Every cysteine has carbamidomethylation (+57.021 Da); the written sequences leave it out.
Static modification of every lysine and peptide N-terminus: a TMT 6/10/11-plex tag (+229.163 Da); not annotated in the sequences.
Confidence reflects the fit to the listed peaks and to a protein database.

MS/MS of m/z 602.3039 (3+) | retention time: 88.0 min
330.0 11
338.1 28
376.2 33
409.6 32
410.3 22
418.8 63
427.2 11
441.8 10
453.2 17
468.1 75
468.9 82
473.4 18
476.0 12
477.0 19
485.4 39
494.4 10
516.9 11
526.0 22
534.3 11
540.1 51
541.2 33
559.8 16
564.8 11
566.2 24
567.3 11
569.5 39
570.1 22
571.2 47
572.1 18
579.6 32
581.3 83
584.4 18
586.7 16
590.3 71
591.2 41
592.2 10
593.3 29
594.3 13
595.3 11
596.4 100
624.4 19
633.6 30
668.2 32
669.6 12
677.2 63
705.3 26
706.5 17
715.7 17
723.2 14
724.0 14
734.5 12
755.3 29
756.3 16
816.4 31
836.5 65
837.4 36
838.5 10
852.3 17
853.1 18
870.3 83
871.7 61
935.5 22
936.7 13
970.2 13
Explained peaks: y2 = 338.1, y3 = 453.2, y4 = 540.1, y5 = 668.2, y6 = 755.3, y7 = 870.3, y8^2 = 485.4, b6 = 836.5, b7 = 935.5, b7^2 = 468.1, b8^2 = 526.0, b9^2 = 569.5, b10^2 = 633.6, b11^2 = 677.2, b12^2 = 734.5, b5-18 = 705.3, b8-18^2 = 516.9, b10-18^2 = 624.4, prec-18^3 = 596.4, y6 M+1 = 756.3, b6 M+1 = 837.4
Best match: YSVGSLVDSQSDYR
Confidence: very high, 99%
Modifications: only the fixed ones; Molecular formula: C75[13C]4H122N19[15N]O28; Calculated mass: 1803.8842 Da; Bonds covered: 7 of 13; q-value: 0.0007

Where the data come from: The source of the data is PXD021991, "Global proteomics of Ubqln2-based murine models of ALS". Species listed for the study: Homo sapiens and Mus musculus. Sample details: material: hippocampus; tmt channels: Ubqln2 knockout and wild type littermates mixed; method: TMT10-plex SPS-MS3, Orbitrap Fusion; fraction: 4. Digestion protease: trypsin. Peptide fragmentation: CID. Fragments were measured at unit resolution, so match them within 0.5 m/z.